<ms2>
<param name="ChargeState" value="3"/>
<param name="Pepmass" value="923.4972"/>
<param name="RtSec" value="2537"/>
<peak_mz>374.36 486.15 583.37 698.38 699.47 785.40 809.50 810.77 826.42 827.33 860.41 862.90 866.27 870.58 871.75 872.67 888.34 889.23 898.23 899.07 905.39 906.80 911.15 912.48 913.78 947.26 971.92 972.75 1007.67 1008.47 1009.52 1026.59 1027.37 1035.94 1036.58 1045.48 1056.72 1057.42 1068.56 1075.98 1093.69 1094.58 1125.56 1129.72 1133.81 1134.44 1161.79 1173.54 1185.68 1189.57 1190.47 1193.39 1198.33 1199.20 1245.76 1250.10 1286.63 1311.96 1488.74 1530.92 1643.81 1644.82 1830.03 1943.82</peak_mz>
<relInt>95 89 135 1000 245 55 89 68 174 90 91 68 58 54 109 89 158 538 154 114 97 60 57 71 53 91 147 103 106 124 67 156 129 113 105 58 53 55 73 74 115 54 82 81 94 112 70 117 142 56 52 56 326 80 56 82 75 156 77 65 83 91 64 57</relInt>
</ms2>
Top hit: GLVELADGGTLFLDEIGELQPNIQVK
Confidence: 99%
Backbone bonds with an ion: 14 of 25
Measured neutral mass: 2767.470 Da
Order not shown by the fragments: G1-V3, L5-A6, D7-G8, G9-L11, D14-E15, Q20-I23, Q24-V25
Marked peaks: 374.36 = y3, 583.37 = b6, 698.38 = y6 or b7, 809.50 = y7-NH3, 826.42 = y7, 827.33 = y7 13C, 862.90 = y15-H2O++, 871.75 = y15++, 971.92 = b19++, 1007.67 = y18++, 1008.47 = b11-H2O, 1009.52 = b11-H2O 13C, 1026.59 = b11, 1035.94 = b20++ or y19++, 1068.56 = y9, 1093.69 = y20++, 1125.56 = y10, 1173.54 = b12, 1185.68 = y22++, 1198.33 = b23++, 1250.10 = y23++, 1286.63 = b13, 1311.96 = b25++, 1530.92 = b15, 1643.81 = b16, 1644.82 = b16 13C, 1830.03 = b18

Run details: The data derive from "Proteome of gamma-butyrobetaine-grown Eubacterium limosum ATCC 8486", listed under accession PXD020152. Species of origin: Eubacterium limosum. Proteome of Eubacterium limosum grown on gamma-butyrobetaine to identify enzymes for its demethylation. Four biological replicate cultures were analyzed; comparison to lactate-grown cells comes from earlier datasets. Protease: trypsin. MS instrument: Orbitrap Fusion. Fragment m/z values are accurate only to about 0.5.